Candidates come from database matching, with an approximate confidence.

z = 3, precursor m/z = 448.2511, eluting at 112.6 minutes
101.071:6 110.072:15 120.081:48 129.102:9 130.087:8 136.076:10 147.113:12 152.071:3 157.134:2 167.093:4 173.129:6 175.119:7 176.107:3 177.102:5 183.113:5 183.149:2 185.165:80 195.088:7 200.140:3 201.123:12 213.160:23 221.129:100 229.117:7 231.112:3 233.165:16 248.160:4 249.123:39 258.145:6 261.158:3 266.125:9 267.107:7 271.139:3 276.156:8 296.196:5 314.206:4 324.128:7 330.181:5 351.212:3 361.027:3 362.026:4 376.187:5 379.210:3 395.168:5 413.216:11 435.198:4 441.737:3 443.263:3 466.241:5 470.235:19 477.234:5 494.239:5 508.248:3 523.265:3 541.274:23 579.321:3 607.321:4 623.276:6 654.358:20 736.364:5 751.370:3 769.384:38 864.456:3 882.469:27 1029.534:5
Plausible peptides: {"VITFIDLAGHEK": "80%", "LVTFIDLAGHEK": "10%"}
The evidence is split between these peptides.
Observed mass: 1341.731 Da
What each peak is for the leading candidate:
- 110.072: imm H
- 120.081: imm F
- 129.102: y1-H2O
- 130.087: y1-NH3
- 147.113: y1
- 167.093: internal-GH-CO
- 185.165: a2
- 195.088: internal-GH
- 201.123: internal-ID-CO
- 213.160: b2
- 221.129: internal-TF-CO
- 229.117: internal-ID
- 231.112: internal-TF-H2O
- 233.165: internal-FI-CO
- 249.123: internal-TF
- 258.145: y2-H2O
- 261.158: internal-FI
- 266.125: internal-AGH
- 267.107: internal-HE
- 271.139: y5²⁺
- 276.156: y2
- 296.196: b3-H2O
- 314.206: b3
- 324.128: internal-GHE
- 376.187: y7-H2O²⁺
- 379.210: internal-LAGH
- 395.168: internal-AGHE
- 413.216: y3
- 441.737: y8²⁺
- 443.263: b4-H2O
- 470.235: y4
- 477.234: internal-TFID
- 523.265: y5-H2O
- 541.274: y5
- 654.358: y6
- 751.370: y7-H2O
- 769.384: y7
- 864.456: y8-H2O
- 882.469: y8
- 1029.534: y9

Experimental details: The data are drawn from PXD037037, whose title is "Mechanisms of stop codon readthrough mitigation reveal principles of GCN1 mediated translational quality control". Organisms in this study: Caenorhabditis elegans and Homo sapiens. The protease here was trypsin. Spectra were acquired by HCD fragmentation; the instrument was Q Exactive HF.